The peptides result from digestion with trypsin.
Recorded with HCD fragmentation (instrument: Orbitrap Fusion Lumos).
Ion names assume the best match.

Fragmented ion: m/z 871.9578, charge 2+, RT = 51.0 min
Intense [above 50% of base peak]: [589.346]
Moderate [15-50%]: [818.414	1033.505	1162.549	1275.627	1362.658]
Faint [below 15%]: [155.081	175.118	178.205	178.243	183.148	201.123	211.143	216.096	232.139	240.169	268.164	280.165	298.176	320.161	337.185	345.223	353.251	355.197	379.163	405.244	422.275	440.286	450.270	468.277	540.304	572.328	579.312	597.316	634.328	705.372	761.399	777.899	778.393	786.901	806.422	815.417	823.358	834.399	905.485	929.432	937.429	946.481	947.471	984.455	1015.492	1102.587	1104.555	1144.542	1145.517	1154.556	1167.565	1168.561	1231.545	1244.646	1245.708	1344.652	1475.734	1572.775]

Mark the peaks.
175.118 (y(1) +R), 232.139 (y(2) +G), 345.223 (y(3) +L), 589.346 (y(5) +PF), 761.399 (y(7) +GD), 818.414 (y(8) +G), 946.481 (y(9) +Q), 1033.505 (y(10) +S), 1162.549 (y(11) +E), 1275.627 (y(12) +L), 1362.658 (y(13) +S), 1475.734 (y(14) +L), 1572.775 (y(15) +P), 786.901 (y(15)²⁺), 815.417 (y(16)²⁺ +G), 268.164 (b(3) +IGP), 468.277 (b(5) +LS), 1154.556 (b(12)), 572.328 (y(5)-NH3), 929.432 (y(9)-NH3), 1015.492 (y(10)-H2O), 1144.542 (y(11)-H2O), 1145.517 (y(11)-NH3), 1344.652 (y(13)-H2O), 777.899 (y(15)-H2O²⁺), 778.393 (y(15)-NH3²⁺), 806.422 (y(16)-H2O²⁺), 450.270 (b(5)-H2O), 240.169 (a(3)), 440.286 (a(5)), 155.081 (int GP), 183.148 (int PL-CO), 201.123 (int LS), 211.143 (int PL), 216.096 (int SQ), 280.165 (int PLS-H2O), 298.176 (int PLS), 355.197 (int GPLS), 540.304 (int PLSLE)

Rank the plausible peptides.
IGPLSLESQGGDPFLGR - 99%

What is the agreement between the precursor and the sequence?
Calculation gives m/z 871.9572, hence an error of +0.7 ppm.

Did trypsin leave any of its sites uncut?
No missed sites.

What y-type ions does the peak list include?
y1, y2, y3, y5, y7, y8, y9, y10, y11, y12, y13, y14, y15 and y16.